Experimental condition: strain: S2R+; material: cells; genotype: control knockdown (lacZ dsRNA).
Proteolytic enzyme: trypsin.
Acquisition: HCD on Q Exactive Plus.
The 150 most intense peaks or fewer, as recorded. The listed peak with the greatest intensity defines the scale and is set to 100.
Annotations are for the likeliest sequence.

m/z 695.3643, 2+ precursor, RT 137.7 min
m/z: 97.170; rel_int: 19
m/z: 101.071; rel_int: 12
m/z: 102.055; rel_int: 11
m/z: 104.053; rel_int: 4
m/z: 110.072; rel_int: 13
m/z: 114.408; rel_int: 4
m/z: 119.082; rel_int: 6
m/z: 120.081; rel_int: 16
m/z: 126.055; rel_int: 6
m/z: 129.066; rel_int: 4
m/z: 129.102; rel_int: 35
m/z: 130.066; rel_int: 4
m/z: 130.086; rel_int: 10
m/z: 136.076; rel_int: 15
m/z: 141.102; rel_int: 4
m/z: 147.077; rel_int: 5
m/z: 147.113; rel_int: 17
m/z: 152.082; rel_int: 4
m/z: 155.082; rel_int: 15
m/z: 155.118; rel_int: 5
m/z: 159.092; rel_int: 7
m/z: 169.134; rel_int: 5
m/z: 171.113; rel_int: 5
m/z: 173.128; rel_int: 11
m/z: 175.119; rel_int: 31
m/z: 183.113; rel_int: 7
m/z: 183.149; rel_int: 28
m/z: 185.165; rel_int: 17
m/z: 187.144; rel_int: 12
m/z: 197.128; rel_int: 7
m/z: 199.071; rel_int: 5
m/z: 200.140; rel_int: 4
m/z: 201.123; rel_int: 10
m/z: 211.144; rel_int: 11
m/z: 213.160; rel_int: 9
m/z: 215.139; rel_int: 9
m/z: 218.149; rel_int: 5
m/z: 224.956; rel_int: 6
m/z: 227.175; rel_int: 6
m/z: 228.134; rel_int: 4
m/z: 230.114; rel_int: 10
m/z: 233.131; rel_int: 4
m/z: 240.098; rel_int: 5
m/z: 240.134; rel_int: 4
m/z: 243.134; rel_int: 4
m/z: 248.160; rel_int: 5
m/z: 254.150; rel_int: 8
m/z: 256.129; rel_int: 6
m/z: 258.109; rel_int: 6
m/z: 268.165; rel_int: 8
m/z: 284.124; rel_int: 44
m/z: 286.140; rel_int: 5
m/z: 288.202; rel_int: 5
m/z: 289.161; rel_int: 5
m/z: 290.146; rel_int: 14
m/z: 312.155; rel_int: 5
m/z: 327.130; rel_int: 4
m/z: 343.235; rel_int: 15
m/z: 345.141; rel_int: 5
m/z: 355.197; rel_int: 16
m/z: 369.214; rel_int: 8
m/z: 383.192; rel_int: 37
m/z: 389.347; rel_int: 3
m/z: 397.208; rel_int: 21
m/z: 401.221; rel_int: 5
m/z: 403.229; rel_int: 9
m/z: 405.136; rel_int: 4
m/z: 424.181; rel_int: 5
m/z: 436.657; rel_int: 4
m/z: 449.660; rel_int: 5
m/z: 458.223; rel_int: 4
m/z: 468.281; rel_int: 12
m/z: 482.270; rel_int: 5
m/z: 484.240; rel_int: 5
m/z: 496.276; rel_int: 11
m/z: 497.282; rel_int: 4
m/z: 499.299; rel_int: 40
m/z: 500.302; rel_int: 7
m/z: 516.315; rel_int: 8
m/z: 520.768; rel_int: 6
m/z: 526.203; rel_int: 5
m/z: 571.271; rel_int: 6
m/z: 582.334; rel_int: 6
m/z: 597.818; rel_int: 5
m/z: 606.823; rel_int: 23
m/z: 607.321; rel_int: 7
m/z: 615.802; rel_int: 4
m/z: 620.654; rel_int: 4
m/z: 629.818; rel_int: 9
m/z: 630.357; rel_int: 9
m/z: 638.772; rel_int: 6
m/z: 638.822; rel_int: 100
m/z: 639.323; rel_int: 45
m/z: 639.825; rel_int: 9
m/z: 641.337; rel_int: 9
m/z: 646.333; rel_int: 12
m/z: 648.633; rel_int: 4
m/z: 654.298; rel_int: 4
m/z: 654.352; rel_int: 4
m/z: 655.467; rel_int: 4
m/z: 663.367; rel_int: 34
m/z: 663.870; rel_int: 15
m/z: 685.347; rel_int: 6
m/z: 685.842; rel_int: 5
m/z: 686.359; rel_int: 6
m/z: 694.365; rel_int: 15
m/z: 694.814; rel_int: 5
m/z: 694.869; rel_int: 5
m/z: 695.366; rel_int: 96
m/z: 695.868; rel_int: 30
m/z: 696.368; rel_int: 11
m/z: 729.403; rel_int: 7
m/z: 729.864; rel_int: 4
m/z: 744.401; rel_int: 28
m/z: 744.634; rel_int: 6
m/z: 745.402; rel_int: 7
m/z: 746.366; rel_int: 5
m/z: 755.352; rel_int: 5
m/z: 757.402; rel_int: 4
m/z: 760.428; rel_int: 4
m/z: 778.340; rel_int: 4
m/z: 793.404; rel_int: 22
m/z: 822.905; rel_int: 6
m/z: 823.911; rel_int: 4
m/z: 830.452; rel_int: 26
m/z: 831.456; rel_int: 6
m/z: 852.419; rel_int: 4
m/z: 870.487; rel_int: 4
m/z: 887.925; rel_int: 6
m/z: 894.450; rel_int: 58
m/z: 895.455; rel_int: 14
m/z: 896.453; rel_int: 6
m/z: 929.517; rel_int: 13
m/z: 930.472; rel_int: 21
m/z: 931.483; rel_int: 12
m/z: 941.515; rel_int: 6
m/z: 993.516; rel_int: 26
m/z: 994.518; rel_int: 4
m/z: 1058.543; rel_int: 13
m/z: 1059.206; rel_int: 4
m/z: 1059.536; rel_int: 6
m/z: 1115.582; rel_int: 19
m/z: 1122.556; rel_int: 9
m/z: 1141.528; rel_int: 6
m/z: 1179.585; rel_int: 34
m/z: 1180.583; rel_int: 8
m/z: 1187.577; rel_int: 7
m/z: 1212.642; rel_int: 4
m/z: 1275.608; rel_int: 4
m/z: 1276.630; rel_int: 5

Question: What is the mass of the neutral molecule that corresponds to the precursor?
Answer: Applying (m/z − 1.00728) × 2 yields 1388.714 Da.

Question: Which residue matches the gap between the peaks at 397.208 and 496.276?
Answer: Subtraction gives 99.068, which matches the residue mass of valine (V) (99.068).

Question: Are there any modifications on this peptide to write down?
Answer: Yes; oxidation on M8.

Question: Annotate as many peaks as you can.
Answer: y1 175.12, y2 289.16, y4 499.30, y5 646.33, y6 793.40, y7 894.45, y8 993.52, y9 1122.56, y10 1179.59, y11 1276.63, y11^2 638.82, b2 211.14, b3 268.17, b4 397.21, b5 496.28, y4-17 482.27, y5-64 582.33, y6-64 729.40, y7-64 830.45, y8-64 929.52, y10-64 1115.58, y11-64 1212.64, y11-64^2 606.82, y11-18^2 629.82, a2 183.15, a4 369.21, a5 468.28, precursor-64^2 663.37, precursor-18^2 686.36, precursor^2 695.37, int PGE 284.12, int GEV 286.14, int PGEV 383.19, int PGEVT 484.24, imm E 102.06, imm M 104.05, imm F 120.08, b5 iso1 497.28, y4 iso1 500.30, y11-64^2 iso1 607.32, y11^2 iso1 639.32, y11^2 iso2 639.83, precursor-64^2 iso1 663.87, precursor^2 iso1 695.87, precursor^2 iso2 696.37, y7-64 iso1 831.46, y7 iso1 895.46, y7 iso2 896.45, y8 iso1 994.52, y10 iso1 1180.58

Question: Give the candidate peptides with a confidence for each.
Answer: LPGEVTFM(ox)PLNR
Confidence: 99%

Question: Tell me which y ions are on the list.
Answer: y1, y2, y4, y5, y6, y7, y8, y9, y10 and y11.

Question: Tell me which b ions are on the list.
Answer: b2, b3, b4 and b5.